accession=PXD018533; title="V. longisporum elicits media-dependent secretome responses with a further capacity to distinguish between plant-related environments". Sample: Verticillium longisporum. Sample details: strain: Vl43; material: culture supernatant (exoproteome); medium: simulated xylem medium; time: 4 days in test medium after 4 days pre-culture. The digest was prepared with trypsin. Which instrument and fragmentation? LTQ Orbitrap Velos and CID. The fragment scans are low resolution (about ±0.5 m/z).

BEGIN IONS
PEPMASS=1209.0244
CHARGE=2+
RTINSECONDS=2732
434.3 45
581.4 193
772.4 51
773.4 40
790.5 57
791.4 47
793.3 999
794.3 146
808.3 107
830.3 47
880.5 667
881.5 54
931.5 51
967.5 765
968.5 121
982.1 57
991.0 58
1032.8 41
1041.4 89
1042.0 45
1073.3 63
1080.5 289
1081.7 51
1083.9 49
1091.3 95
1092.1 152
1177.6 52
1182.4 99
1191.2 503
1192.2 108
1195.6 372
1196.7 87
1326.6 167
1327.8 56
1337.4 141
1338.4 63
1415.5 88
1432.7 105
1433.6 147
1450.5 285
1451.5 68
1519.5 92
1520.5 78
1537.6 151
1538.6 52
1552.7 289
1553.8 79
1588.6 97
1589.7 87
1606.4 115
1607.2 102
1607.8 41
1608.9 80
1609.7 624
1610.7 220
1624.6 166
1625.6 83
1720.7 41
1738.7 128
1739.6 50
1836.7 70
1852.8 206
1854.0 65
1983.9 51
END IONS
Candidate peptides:
* SFTTQNEGPEMDISSPDFVC[+57.0215]R (confidence 0.99)
Theoretical neutral mass: 2416.0311 Da
Precursor mass error: +1.3 ppm
Matched intensity: 79%
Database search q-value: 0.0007
Specificity: one end was not made by the enzyme
Order taken from the database: S1-F2, P9-E10, P16-D17, V19-R21
Fragment assignments: 793.3 is y6, 967.5 is y8, 880.5 is y7, 1609.7 is y14, 1195.6 is y10, 1552.7 is y13, 1080.5 is y9, 1450.5 is b13, 1610.7 is y14 isotope, 1852.8 is y16, 581.4 is y4, 1326.6 is y11, 1624.6 is b15, 1092.1 is y19 2+, 1537.6 is b14, 1433.6 is b13-NH3, 794.3 is y6 isotope, 1337.4 is b12, 1738.7 is y15, 968.5 is y8 isotope, 808.3 is b7, 1432.7 is b13-H2O, 1041.4 is y18 2+, 1196.7 is y10 isotope, 1625.6 is b15 isotope, 1553.8 is y13 isotope, 1836.7 is b17, 1451.5 is b13 isotope, 1854.0 is y16 isotope, 1338.4 is b12 isotope, 991.0 is y17 2+, 982.1 is y17-H2O 2+, 790.5 is b7-H2O, 1327.8 is y11 isotope, 881.5 is y7 isotope, 1538.6 is b14 isotope, 1177.6 is y10-H2O, 1983.9 is b18, 1739.6 is y15 isotope, 434.3 is y3, 1607.8 is b15-NH3, 1720.7 is y15-H2O